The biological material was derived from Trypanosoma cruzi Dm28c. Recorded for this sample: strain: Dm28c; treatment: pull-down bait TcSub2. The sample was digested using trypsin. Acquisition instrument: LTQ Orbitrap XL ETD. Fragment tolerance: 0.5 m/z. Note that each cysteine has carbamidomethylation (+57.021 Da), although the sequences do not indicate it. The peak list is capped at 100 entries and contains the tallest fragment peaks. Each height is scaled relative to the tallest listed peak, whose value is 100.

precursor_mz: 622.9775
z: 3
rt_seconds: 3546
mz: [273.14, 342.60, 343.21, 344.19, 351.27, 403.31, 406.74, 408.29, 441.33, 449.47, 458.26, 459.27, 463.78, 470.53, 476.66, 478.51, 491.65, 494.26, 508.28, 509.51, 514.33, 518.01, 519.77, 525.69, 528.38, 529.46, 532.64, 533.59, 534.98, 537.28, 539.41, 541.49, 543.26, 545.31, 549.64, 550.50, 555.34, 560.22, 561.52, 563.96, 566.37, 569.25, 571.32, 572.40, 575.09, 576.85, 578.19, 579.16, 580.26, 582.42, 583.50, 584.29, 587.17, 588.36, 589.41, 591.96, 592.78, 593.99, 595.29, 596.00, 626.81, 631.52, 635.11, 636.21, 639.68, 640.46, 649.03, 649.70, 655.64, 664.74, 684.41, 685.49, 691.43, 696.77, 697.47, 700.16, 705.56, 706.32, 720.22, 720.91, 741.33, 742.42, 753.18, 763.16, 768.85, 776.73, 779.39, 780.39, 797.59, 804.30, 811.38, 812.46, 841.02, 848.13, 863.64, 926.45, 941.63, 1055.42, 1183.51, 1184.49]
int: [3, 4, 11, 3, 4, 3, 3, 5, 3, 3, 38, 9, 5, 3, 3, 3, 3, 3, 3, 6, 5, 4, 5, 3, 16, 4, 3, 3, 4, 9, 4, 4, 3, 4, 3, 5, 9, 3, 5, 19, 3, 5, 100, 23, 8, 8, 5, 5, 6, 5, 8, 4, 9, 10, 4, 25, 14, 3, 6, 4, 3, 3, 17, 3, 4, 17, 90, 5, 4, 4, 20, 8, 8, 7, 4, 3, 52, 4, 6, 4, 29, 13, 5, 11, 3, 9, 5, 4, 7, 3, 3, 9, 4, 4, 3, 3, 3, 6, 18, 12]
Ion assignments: 571.32: y5, 649.03: b11^2+, 705.56: b12^2+, 458.26: y4, 741.33: y7, 572.40: y5 13C, 684.41: y6, 563.96: b9^2+, 1183.51: b10, 528.38: b8^2+, 742.42: y7 13C, 1184.49: b10 13C, 763.16: b13^2+, 343.21: y3, 459.27: y4 13C, 812.46: y8, 583.50: b10-18^2+, 685.49: y6 13C, 1055.42: b8, 779.39: b6, 406.74: y8^2+, 811.38: b14^2+, 926.45: b7
Sequence: DRYVNMFEAGIIDPAR
Assignment confidence: firm
Precursor mass error: +0.7 ppm | Share of listed intensity explained: 56% | Cleavages seen: 9 of 15 | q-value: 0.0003 | Precursor neutral mass: 1865.911 Da